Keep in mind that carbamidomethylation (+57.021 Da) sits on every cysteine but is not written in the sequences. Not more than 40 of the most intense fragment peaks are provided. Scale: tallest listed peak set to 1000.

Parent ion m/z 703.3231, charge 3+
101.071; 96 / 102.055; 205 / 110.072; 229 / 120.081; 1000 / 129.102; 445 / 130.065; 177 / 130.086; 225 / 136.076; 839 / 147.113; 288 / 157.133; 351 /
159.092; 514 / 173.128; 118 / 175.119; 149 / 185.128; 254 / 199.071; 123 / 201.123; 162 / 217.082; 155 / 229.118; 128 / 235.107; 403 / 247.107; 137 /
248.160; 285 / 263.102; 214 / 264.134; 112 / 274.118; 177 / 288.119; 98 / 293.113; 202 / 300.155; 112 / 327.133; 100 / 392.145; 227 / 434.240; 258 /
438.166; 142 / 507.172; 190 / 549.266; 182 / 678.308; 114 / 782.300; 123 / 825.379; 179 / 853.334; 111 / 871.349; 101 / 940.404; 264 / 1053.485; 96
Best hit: QYYESEALAIDFEDWTK (0.99)
Monoisotopic mass: 2106.9422 Da
Error: +2.5 ppm
Backbone bonds with an ion: 9 of 16
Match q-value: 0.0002
Protein match: Corticosteroid-binding globulin (Serpina6, P31211)
Organism: Rattus norvegicus
Peak labels: [(101.071, "a1"), (102.055, "E immonium"), (120.081, "F immonium"), (129.102, "y1-H2O"), (130.086, "y1-NH3"), (136.076, "Y immonium"), (147.113, "y1"), (157.133, "int(AL-CO)"), (159.092, "W immonium"), (185.128, "int(AL)"), (199.071, "int(ES-H2O)"), (201.123, "int(ID-CO)"), (217.082, "int(ES)"), (229.118, "int(ID)"), (235.107, "int(DF-CO)"), (248.160, "y2"), (263.102, "int(DF)"), (264.134, "a2"), (274.118, "b2-H2O"), (288.119, "int(SEA)"), (293.113, "int(YE)"), (300.155, "int(AID)"), (327.133, "int(YY)"), (392.145, "int(DFE)"), (434.240, "y3"), (438.166, "b3-NH3"), (507.172, "int(DFED)"), (549.266, "y4"), (678.308, "y5"), (782.300, "b6-H2O"), (825.379, "y6"), (853.334, "b7-H2O"), (871.349, "b7"), (940.404, "y7"), (1053.485, "y8")]

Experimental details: Source organism: Rattus norvegicus. Sample conditions: method: nanoLC-MS/MS, data-dependent acquisition, label-free. The enzyme used for digestion was trypsin.